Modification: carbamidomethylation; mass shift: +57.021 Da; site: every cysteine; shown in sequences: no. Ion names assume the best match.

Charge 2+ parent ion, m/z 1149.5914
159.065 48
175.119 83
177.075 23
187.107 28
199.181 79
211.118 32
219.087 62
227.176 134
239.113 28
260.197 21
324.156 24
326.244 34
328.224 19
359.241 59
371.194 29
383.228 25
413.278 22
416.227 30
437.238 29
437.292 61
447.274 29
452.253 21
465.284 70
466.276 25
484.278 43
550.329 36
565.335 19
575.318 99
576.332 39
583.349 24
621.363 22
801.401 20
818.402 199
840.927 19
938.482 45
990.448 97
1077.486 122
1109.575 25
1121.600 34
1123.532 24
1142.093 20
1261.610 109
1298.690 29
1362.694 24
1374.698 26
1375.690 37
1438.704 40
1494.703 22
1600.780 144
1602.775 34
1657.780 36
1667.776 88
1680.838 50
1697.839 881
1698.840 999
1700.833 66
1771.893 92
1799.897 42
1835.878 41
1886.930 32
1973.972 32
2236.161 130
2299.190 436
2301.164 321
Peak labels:
y1: 175.119
a2: 199.181
b2: 227.176
int. PPE: 324.156
b3: 326.244
y3: 359.241
b4: 413.278
int. PPEL: 437.238
y5: 575.318
b6-H2O: 583.349
int. PPELLA: 621.363
y8: 818.402
y10: 990.448
y11: 1077.486
y13: 1261.610
y14: 1374.698
y14 isotope: 1375.690
y16: 1600.780
y17: 1697.839
y17 isotope: 1698.840
Peptide call: LLVSSTPPELLASGDGADTDLAR (0.99)
Molecular formula: C98H164N26O37
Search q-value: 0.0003
Source protein: Thiol-disulfide oxidoreductase YkuV (ykuV, A0ABY3Z2H3)
Residues: 525-547
Protein's organism: Streptomyces rimosus
Measured neutral mass: 2297.168 Da
Order taken from the database: S5-T6, P8-E9, L11-A12, G14-D15, G16-D18, T19-D20, L21-A22

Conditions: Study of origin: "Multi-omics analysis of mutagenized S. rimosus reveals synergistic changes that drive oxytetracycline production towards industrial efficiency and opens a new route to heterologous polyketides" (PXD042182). The biological material was derived from Streptomyces rimosus subsp. rimosus. The sample: material: cells. Proteins were proteolysed with trypsin. MS used: Q Exactive HF. Multiply charged fragments may be listed at their singly charged m/z, since the data were charge-deconvoluted.